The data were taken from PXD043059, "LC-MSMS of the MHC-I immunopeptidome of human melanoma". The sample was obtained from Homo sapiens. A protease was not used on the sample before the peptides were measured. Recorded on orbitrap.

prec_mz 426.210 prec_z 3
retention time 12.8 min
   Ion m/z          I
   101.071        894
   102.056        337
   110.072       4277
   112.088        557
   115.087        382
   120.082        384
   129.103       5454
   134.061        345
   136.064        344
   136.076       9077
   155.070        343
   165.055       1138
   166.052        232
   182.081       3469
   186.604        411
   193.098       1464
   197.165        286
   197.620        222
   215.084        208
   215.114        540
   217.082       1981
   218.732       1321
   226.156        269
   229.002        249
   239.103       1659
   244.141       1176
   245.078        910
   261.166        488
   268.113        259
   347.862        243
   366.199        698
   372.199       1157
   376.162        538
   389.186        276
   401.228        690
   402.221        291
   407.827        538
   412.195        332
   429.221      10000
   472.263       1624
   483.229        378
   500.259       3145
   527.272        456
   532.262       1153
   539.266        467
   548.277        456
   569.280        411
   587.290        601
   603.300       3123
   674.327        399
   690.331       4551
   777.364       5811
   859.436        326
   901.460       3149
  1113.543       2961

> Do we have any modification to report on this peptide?
No modifications to list.

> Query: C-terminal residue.
Y, that is, tyrosine.

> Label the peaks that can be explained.
mz,ion
101.071,imm Q
110.072,imm H
112.088,imm R-NH3
136.076,imm Y
182.081,y1
186.604,b3++
215.114,b4++
239.103,y2
244.141,b2
372.199,b3
376.162,y3
389.186,y7++
401.228,a4
412.195,b4-NH3
429.221,b4
472.263,a5
483.229,b5-NH3
500.259,b5
532.262,y4
539.266,b11-H2O++
548.277,b11++
569.280,b6-H2O
587.290,b6
603.300,y5
674.327,b7
690.331,y6
777.364,y7
901.460,b9

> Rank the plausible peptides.
RSQGASSARHGY (confidence 99%)

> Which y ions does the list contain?
y1, y2, y3, y4, y5, y6 and y7.

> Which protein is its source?
Thrombospondin type-1 domain-containing protein 4 (THSD4, Q6ZMP0), residues 200 to 211.

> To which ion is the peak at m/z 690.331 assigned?
That's y6 at m/z 690.331, in other words the last 6 residues (SARHGY), charge 1+.

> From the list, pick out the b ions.
b2, b3, b4, b5, b6, b7, b9 and b11.